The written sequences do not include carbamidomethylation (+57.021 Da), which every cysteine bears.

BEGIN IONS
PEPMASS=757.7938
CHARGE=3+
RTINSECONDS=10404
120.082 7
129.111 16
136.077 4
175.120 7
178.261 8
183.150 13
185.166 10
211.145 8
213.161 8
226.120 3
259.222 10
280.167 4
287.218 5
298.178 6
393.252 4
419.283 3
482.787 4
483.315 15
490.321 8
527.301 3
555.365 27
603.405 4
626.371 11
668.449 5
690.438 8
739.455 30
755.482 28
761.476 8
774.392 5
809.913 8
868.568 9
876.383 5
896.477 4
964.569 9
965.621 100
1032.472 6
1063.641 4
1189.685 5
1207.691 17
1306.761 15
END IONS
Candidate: VILYHIPQVSGVPLSLPLIGR (60%) or VILYHIPQVSGVPLSIPLIGR (35%)
I/L variants: identical fragment masses.
Observed mass: 2270.360 Da
Fragment matches for the first candidate:
y1: 175.120
y5: 555.365
y6: 668.449
y7: 755.482
y8: 868.568
y9: 965.621
y9++: 483.315
b2: 213.161
b5: 626.371
b6: 739.455
b8: 964.569
b8++: 482.787
b9: 1063.641
b11: 1207.691
b12: 1306.761
b11-H2O: 1189.685
a2: 185.166
int(IP-CO): 183.150
int(IP): 211.145
int(PQ): 226.120
int(PLS-H2O): 280.167
int(PLS): 298.178
int(ILYH): 527.301
Imm-Y: 136.077

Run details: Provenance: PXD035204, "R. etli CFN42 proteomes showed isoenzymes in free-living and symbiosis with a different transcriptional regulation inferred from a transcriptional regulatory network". Organism(s): Rhizobium etli CFN 42. The sample: strain: CFN42; material: bacteroids from root nodules; setting: symbiosis with Phaseolus vulgaris; time: 18 days post-inoculation. Protein digestion was performed with trypsin. Data were collected with HCD fragmentation on LTQ.